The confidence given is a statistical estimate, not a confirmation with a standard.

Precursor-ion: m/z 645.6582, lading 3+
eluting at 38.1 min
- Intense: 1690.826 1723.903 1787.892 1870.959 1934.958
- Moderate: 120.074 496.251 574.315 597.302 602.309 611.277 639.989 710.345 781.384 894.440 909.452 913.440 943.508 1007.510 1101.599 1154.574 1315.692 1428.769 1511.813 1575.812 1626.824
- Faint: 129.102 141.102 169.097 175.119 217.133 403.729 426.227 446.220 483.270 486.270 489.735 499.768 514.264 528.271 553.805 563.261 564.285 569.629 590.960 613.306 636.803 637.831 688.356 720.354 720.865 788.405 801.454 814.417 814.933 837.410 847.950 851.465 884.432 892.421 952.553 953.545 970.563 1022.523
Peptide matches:
#1 FPDM(+15.99)IRHLQAVDYASR [99%]
Modifications: oxidation on M4
Calculated monoisotopic mass: 1933.9469 Da
Mass error: +3.0 ppm
Protein: Synaptic vesicle glycoprotein 2A (SV2A, Q7L0J3)
Location: 468-483
Observed mass: 1933.953 Da
Fragment assignments: 175.119 [y1], 217.133 [a2], 446.220 [y8-H2O²⁺], 496.251 [y4], 564.285 [y14³⁺], 611.277 [y5], 613.306 [b10²⁺], 639.989 [precursor-NH3³⁺], 710.345 [y6], 720.354 [b12²⁺], 781.384 [y7], 788.405 [y13²⁺], 837.410 [b14²⁺], 892.421 [y8-NH3], 894.440 [y15²⁺], 909.452 [y8], 913.440 [b7], 1022.523 [y9], 1154.574 [b9], 1315.692 [y11], 1428.769 [y12], 1511.813 [y13-CH4SO], 1575.812 [y13], 1626.824 [y14-CH4SO], 1690.826 [y14], 1787.892 [y15], 1934.958 [precursor]

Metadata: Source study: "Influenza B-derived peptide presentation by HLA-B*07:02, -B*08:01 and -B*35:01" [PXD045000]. The sample is from Homo sapiens. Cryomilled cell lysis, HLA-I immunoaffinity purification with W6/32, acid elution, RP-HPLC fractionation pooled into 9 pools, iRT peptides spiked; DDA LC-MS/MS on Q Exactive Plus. Sample conditions: strain: C1R.B*07:02; material: B-lymphoblastoid cells; genotype: transfected with HLA-B*07:02; treatment: uninfected; extract: HLA class I peptides immunopurified with W6/32 antibody; fraction: pool 3. A protease was not used on the sample before the peptides were measured.